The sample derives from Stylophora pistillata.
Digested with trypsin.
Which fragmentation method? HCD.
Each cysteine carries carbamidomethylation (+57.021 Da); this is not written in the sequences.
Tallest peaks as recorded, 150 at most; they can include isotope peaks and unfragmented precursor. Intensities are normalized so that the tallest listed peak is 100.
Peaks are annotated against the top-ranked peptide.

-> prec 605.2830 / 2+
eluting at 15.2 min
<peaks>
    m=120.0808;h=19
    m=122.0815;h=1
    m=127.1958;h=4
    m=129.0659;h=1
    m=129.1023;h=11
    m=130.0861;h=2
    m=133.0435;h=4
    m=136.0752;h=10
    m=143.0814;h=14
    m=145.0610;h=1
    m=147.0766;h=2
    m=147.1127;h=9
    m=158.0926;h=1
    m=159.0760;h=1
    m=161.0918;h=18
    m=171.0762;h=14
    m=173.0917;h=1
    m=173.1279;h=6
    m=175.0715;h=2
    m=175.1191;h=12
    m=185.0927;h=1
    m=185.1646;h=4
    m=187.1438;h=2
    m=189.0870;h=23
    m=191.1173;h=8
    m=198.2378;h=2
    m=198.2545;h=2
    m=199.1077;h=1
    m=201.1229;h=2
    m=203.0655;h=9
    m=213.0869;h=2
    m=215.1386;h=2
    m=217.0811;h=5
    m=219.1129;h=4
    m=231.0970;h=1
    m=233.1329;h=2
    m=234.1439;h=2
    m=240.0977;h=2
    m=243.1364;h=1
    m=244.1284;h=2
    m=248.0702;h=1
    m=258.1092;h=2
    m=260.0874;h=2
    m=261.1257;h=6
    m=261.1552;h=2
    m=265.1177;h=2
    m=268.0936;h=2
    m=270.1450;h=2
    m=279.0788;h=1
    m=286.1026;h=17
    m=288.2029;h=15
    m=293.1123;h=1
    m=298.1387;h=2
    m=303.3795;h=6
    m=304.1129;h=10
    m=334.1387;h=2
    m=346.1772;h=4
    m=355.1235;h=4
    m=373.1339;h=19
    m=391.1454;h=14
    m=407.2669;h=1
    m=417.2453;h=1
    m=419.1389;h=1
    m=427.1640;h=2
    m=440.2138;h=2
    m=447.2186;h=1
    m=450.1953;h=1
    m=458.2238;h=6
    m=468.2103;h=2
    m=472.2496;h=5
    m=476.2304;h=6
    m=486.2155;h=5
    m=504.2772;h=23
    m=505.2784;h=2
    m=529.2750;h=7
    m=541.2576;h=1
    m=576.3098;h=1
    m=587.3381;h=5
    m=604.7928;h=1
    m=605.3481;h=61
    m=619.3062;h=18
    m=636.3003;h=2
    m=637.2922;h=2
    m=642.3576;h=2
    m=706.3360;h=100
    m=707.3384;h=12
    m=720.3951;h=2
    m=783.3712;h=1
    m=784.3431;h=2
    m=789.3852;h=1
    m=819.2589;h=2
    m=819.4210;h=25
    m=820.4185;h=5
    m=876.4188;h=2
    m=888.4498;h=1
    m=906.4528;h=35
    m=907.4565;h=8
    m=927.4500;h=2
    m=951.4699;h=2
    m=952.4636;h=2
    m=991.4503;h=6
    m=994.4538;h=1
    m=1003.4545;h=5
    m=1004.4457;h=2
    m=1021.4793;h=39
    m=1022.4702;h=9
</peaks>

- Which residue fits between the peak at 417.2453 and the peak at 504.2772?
  The gap is 87.0319, which matches serine (S), residue mass 87.0320.

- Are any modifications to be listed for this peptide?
  No, there is none to report.

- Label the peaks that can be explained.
  m/z 158.0926: y1-NH3
m/z 161.0918: a2
m/z 171.0762: b2-H2O
m/z 173.1279: internal SI-CO
m/z 175.0715: internal DS-CO
m/z 175.1191: y1
m/z 189.0870: b2
m/z 201.1229: internal SI
m/z 203.0655: internal DS
m/z 217.0811: internal TD
m/z 286.1026: b3-H2O
m/z 288.2029: y2
m/z 304.1129: b3
m/z 373.1339: b4-H2O
m/z 391.1454: b4
m/z 417.2453: y3
m/z 419.1389: internal SDSE
m/z 486.2155: b5-H2O
m/z 504.2772: y4
m/z 505.2784: y4 13C
m/z 619.3062: y5
m/z 706.3360: y6
m/z 707.3384: y6 13C
m/z 819.4210: y7
m/z 820.4185: y7 13C
m/z 888.4498: y8-H2O
m/z 906.4528: y8
m/z 907.4565: y8 13C
m/z 1004.4457: y9-NH3
m/z 1021.4793: y9

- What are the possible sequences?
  {"STDSISDSEIR": 0.99}

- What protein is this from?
  NEDD8-activating enzyme E1 regulatory subunit (NAE1, A0A2B4SCM3), residues 370 to 380.

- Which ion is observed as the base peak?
  The peak at m/z 706.3360 belongs to y6, i.e. the last 6 residues (SDSEIR), charge 1+.